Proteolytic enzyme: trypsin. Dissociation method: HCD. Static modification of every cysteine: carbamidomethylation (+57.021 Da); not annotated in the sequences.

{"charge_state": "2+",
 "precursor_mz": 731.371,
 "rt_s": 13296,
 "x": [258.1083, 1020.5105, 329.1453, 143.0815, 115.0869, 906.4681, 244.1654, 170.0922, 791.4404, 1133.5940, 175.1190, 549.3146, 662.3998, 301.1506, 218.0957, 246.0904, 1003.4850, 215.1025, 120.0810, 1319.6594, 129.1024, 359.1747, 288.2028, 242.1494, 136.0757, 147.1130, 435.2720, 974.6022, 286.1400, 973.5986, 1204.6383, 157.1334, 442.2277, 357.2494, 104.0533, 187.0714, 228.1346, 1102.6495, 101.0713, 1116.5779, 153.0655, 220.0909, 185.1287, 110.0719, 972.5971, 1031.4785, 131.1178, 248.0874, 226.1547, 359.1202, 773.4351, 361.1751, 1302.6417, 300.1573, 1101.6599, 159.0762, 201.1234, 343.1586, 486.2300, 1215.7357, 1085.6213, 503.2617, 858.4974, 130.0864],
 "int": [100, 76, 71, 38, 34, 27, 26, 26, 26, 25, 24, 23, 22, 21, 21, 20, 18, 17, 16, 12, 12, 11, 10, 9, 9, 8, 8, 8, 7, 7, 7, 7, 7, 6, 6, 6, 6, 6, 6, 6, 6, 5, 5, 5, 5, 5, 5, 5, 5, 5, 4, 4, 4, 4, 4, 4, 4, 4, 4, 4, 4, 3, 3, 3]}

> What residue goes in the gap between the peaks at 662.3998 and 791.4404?
The difference is 129.0406, which corresponds to glutamate (E), residue mass 129.0426.

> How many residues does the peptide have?
Residues: 12.

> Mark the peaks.
y1 at 175.1190, y2 at 288.2028, y3 at 435.2720, y4 at 549.3146, y5 at 662.3998, y6 at 791.4404, y7 at 906.4681, y8 at 1020.5105, y9 at 1133.5940, y10 at 1204.6383, y11 at 1319.6594, b1 at 143.0815, b2 at 258.1083, b3 at 329.1453, b4 at 442.2277, y6-H2O at 773.4351, y8-NH3 at 1003.4850, y9-NH3 at 1116.5779, y11-NH3 at 1302.6417, a1 at 115.0869, a3 at 301.1506, AL-CO internal at 157.1334, DA-CO internal at 159.0762, AL internal at 185.1287, DA internal at 187.0714, LN internal at 228.1346, DAL internal at 300.1573, LND internal at 343.1586, NDE internal at 359.1202, imm F at 120.0810

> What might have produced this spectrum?
[Carbamyl]-VDALNDEINFLR
Confidence: 0.99

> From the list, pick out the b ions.
b1, b2, b3 and b4.

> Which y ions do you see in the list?
y1, y2, y3, y4, y5, y6, y7, y8, y9, y10 and y11.

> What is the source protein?
Keratin, type II cytoskeletal 7 (KRT7, P08729), residues 215 to 226.